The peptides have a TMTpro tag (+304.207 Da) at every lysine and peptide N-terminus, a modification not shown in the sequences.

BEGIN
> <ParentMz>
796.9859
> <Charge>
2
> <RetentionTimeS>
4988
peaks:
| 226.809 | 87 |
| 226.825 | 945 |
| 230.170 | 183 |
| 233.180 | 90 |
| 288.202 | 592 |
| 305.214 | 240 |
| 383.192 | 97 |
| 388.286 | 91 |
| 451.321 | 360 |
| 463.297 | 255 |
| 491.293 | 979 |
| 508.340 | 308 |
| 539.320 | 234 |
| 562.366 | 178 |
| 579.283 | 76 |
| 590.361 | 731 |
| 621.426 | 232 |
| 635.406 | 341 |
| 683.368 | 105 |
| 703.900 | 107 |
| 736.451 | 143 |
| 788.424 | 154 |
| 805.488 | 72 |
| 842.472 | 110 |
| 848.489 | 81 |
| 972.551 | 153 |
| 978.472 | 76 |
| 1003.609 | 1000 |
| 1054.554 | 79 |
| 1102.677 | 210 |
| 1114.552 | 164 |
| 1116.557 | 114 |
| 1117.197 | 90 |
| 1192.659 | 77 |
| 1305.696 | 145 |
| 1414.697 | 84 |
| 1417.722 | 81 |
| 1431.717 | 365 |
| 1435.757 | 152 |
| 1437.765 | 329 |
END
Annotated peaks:
451.321,y1 +K
508.340,y2 +G
621.426,y3 +I
736.451,y4 +D
1003.609,y7 +PGL
1102.677,y8 +V
491.293,b1 +W
590.361,b2 +V
972.551,b6
463.297,a1
562.366,a2
383.192,int. PGLD
305.214,tag ion
Plausible peptides:
  WVPGLDIGK - 0.99
Calculated mass: 1591.9583 Da
Error: -0.7 ppm
Bond coverage: 6 of 8
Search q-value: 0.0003
Observed mass: 1591.957 Da

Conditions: Proteins were cut into peptides with trypsin. Note that the instrument was Orbitrap Fusion Lumos.